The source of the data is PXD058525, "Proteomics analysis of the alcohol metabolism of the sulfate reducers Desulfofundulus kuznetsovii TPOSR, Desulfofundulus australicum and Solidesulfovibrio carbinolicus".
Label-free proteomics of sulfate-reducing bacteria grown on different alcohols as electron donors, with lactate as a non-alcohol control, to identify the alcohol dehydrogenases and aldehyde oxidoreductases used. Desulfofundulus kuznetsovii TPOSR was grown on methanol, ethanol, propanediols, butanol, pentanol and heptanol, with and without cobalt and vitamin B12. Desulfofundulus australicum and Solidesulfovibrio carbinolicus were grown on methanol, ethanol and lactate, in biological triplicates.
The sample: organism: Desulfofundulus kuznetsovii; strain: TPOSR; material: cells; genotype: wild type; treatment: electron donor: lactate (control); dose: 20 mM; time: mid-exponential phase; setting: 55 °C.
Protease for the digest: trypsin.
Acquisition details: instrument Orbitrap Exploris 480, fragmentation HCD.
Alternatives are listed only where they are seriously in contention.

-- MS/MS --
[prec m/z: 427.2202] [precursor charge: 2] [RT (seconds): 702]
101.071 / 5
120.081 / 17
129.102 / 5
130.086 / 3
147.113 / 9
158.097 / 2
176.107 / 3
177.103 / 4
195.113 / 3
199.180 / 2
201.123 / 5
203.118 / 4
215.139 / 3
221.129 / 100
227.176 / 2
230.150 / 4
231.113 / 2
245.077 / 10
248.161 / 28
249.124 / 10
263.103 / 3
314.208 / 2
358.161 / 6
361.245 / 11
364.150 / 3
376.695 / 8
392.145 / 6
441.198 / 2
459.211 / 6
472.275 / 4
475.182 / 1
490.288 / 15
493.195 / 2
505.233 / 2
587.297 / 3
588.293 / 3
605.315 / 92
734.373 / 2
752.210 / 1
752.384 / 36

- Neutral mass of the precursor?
  Applying (m/z − 1.00728) × 2 yields 852.426 Da.

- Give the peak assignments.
  y1: 147.113
y2: 248.161
y3: 361.245
y4: 490.288
y5: 605.315
y6: 752.384
y6++: 376.695
b2: 249.124
b3: 364.150
b4: 493.195
y1-H2O: 129.102
y1-NH3: 130.086
y2-H2O: 230.150
y4-H2O: 472.275
y5-NH3: 588.293
y6-H2O: 734.373
b2-H2O: 231.113
b4-H2O: 475.182
a2: 221.129
internal IT: 215.139
internal DE: 245.077
internal FD: 263.103
internal DEI: 358.161
internal FDE: 392.145
internal DEIT: 459.211
internal FDEI: 505.233
imm(F): 120.081

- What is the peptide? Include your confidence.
  * TFDEITK 0.99

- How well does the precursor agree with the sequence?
  A theoretical m/z of 427.2187 puts the error at +3.5 ppm.

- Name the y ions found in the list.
  y1, y2, y3, y4, y5 and y6.